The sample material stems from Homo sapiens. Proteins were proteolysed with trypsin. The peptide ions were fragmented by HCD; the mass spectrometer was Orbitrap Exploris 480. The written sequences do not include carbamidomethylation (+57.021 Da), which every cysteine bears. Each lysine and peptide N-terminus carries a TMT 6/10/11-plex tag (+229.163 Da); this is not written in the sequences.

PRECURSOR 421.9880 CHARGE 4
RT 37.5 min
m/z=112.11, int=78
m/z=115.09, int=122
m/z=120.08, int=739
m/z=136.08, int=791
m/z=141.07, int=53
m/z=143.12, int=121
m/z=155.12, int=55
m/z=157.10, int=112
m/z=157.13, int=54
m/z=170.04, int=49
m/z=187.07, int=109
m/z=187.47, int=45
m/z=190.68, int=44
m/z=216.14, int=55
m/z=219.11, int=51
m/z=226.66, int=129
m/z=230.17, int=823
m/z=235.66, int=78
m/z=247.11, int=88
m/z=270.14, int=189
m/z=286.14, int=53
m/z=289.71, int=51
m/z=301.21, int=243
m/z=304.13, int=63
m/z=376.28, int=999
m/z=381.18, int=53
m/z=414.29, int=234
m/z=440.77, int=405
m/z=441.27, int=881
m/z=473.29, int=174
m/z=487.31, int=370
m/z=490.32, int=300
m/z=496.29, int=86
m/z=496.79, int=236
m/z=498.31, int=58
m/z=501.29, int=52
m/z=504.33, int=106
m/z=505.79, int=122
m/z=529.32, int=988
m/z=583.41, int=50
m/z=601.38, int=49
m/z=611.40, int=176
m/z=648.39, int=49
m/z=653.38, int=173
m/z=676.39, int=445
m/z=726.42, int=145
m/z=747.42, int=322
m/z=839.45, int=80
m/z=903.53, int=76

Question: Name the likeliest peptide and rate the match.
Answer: ALDFAVGEYNK, confident

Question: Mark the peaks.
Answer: [(376.28, "y1 +K"), (490.32, "y2 +N"), (653.38, "y3 +Y"), (839.45, "y5 +GE"), (301.21, "b1 +A"), (414.29, "b2 +L"), (529.32, "b3 +D"), (676.39, "b4 +F"), (747.42, "b5 +A"), (903.53, "b7 +VG"), (473.29, "y2-NH3"), (648.39, "a4"), (157.10, "internal VG"), (187.07, "internal GE"), (219.11, "internal FA"), (286.14, "internal VGE"), (120.08, "imm(F)"), (136.08, "imm(Y)"), (230.17, "tag ion")]

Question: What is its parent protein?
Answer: Cystatin-C (CST3, P01034), residues 52 to 62.

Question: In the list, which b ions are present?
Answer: b1, b2, b3, b4, b5 and b7.

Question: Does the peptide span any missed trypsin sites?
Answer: No missed cleavages.